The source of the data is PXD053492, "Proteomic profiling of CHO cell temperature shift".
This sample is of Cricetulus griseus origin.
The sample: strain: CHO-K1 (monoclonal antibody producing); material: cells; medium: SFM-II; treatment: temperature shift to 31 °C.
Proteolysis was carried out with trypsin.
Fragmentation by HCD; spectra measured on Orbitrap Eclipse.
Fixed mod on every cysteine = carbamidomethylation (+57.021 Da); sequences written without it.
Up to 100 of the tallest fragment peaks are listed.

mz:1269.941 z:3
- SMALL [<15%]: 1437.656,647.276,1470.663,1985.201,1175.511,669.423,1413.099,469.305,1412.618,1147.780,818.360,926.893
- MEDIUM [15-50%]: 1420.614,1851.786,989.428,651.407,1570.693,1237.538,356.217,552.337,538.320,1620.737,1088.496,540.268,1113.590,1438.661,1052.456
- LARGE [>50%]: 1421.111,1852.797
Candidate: ELILTVLSVPPHEADNLDPSDDSLGQSFYDYTEK
Probability correct: 0.90
Molecular formula: C169H255N39O61; Theoretical neutral mass: 3806.8051 Da; Intensity explained: 67%; Backbone bonds with an ion: 10 of 33; Protein: Sorting nexin-27 (Snx27, A0A2Z6LI68)
Ion assignments:
  540.268 y4
  818.360 y6
  1052.456 y8
  1237.538 y10
  1437.656 y12
  1851.786 y16
  1420.614 y25^2
  356.217 b3
  469.305 b4
  669.423 b6
  552.337 b5-H2O
  651.407 b6-H2O
  647.276 int. PPHEAD
  1421.111 y25^2 isotope
  1438.661 y12 isotope
  1852.797 y16 isotope